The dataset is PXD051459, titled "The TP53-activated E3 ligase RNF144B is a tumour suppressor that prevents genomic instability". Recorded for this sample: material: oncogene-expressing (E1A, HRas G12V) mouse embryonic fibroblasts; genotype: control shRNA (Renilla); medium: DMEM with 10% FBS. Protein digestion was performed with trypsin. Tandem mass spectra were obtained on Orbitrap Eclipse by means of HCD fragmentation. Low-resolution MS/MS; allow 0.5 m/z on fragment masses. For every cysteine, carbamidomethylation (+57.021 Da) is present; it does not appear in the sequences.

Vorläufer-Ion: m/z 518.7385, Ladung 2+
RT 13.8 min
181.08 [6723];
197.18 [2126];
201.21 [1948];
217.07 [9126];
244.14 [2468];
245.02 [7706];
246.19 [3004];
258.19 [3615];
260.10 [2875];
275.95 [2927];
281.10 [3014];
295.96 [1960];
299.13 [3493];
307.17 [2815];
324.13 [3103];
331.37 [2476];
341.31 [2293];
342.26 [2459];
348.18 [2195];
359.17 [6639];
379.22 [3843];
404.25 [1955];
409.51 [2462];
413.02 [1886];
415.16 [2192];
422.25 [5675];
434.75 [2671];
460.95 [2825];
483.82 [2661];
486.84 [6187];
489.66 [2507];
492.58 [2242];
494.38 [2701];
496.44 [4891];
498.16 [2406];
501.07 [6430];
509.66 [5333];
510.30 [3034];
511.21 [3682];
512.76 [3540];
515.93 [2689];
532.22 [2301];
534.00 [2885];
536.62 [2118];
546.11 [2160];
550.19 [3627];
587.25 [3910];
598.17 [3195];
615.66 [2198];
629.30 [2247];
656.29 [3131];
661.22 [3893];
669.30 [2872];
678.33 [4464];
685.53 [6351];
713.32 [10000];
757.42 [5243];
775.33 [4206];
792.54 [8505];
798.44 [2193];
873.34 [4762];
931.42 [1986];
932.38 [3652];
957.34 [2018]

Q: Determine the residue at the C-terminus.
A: Lysine, i.e. K.

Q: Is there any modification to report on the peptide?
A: Modifications to report: none.

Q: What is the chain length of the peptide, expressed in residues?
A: Residues: 8.

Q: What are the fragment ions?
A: 217.07 = a2; 792.54 = y6; 245.02 = b2; 359.17 = b3; 422.25 = y3; 509.66 = p-H2O++; 678.33 = y5; 550.19 = y4; 342.26 = b3-NH3; 404.25 = y3-H2O

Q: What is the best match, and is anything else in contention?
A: DENQQFQK (confident)

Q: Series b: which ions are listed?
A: b2 and b3.

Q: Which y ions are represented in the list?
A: y3, y4, y5 and y6.